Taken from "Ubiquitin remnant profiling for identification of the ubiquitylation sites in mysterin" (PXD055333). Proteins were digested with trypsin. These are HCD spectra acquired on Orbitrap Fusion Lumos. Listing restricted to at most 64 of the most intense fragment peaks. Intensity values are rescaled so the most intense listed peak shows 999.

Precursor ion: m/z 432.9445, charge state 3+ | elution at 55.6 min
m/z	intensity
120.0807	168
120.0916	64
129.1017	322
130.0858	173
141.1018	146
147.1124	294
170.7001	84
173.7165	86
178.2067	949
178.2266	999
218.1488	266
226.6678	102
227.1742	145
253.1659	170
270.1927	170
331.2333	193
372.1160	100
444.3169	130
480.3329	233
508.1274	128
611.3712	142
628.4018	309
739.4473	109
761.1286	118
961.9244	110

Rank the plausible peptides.
LRPLMK(+114.04)ILAK (prob. 0.99)

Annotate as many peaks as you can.
y1-H2O 129.1017 | y1-NH3 130.0858 | y1 147.1124 | y2 218.1488 | b2-NH3 253.1659 | b2 270.1927 | y3 331.2333 | y4 444.3169 | b4 480.3329 | b5 611.3712

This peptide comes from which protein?
ATP-dependent 6-phosphofructokinase, platelet type (PFKP, Q01813), residues 754 to 763.

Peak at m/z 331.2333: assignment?
Peak m/z 331.2333 -> y3: the last 3 residues (LAK), charge 1+.

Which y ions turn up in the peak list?
y1, y2, y3 and y4.

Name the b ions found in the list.
b2, b4 and b5.